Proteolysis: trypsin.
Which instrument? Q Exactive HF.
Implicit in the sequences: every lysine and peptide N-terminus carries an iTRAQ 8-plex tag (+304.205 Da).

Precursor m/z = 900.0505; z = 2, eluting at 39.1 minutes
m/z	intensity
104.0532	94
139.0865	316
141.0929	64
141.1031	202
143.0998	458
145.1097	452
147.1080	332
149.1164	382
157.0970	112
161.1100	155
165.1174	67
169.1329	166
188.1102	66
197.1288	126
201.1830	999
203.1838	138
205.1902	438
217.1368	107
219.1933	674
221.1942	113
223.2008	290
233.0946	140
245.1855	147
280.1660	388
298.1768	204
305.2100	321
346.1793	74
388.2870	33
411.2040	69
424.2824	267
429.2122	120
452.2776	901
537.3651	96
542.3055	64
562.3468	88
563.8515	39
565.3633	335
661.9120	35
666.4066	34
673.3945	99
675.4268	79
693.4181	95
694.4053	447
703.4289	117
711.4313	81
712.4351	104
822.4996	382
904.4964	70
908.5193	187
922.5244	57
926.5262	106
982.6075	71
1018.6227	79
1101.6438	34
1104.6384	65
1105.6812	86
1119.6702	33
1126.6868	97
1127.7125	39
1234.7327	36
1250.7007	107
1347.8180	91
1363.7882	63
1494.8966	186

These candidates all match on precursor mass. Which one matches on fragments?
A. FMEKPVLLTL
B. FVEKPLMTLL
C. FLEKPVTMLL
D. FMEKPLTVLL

(C)
Matching b and y ions: 2 for A, 4 for B, 11 for C and 3 for D.

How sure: very high
Fragment ions:
immonium M 104.0532
y2 245.1855
int(PVT-H2O) 280.1660
int(PVT) 298.1768
cleaved tag 305.2100
int(TML) 346.1793
a1 424.2824
int(PVTM) 429.2122
b1 452.2776
a2 537.3651
b2 565.3633
b6 2+ 661.9120
a3 666.4066
y6 673.3945
int(LEK) 675.4268
b3 694.4053
b7-H2O 2+ 703.4289
b7 2+ 712.4351
y7 1105.6812
b4 1126.6868
y8 1234.7327
y9 1347.8180